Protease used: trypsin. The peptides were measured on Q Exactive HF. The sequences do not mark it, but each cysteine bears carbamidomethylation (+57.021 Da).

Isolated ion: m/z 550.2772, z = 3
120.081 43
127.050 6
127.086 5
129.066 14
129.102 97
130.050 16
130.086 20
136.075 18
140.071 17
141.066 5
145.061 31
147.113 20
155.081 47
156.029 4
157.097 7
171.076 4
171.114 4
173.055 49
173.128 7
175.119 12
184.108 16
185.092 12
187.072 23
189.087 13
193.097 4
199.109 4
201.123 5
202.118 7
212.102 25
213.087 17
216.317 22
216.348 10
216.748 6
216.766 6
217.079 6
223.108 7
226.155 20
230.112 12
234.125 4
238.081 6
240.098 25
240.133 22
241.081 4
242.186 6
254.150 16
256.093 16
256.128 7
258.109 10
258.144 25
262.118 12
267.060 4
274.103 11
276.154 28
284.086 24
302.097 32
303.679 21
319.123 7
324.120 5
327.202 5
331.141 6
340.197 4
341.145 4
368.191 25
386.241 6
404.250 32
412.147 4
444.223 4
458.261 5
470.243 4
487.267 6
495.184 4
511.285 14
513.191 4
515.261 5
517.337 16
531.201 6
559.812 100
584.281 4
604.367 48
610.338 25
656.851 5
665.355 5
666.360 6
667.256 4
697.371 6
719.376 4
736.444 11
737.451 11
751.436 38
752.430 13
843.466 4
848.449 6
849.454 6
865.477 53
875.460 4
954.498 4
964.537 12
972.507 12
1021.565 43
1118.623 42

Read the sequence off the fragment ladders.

The precursor appears at m/z 550.2772 with charge 3+; its neutral mass is 1647.810 Da.

y series from the C-terminal end, starting value H2O + H+ (19.018):
y1 147.113: +128.095 = K
y2 276.154: +129.041 = E
y3 404.250: +128.096 = K
y4 517.337: +113.087 = L/I
y5 604.367: +87.030 = S
y6 751.436: +147.069 = F
y7 865.477: +114.041 = N
y8 964.537: +99.060 = V
y9 1021.565: +57.028 = G
y10 1118.623: +97.058 = P
Last y -> MH+ (whole peptide): 530.19 = a gap (residues unknown)

b ions: N-terminus first, starting mass one proton (1.007):
b2 173.055: +172.048 = a gap that fits D + G (order open)
b3 302.097: +129.042 = E
b5 531.201: +229.104 = a gap that fits Q + T (order open)

What the steps support is <gap 172.048>E<gap 229.104>PGVNFSLKEK; they leave the rest open. Any L could be I.

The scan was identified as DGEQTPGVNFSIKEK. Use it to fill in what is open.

The gap of 172.048 is DG, calculated 172.048.
The gap of 229.104 is QT, calculated 229.106.
Its calculated mass is 1647.810 Da, and the precursor gives 1647.810.

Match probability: 99%
Ion assignments:
immonium F 120.081
int. PG-CO 127.086
y1-H2O 129.102
y1-NH3 130.086
a2 145.061
y1 147.113
int. PG 155.081
int. GV 157.097
int. TP-CO 171.114
b2 173.055
int. SI-CO 173.128
int. GE 187.072
int. TP 199.109
int. SI 201.123
int. QT-CO 202.118
int. QT-H2O 212.102
int. QT 230.112
int. NF-CO 234.125
int. EQ-H2O 240.098
int. IK 242.186
int. PGV 254.150
int. TPG 256.128
int. EQ 258.109
y2-H2O 258.144
int. NF 262.118
a3 274.103
y2 276.154
b3-H2O 284.086
b3 302.097
int. PGVN 368.191
y3-H2O 386.241
y3 404.250
b4-H2O 412.147
int. SIKE 458.261
y9 2+ 511.285
b5-H2O 513.191
int. PGVNF 515.261
y4 517.337
b5 531.201
y10 2+ 559.812
y5 604.367
y11 2+ 610.338
y12-H2O 2+ 665.355
y6 751.436
y7-NH3 848.449
y7-NH3 13C 849.454
y7 865.477
y8 964.537
y9 1021.565
y10 1118.623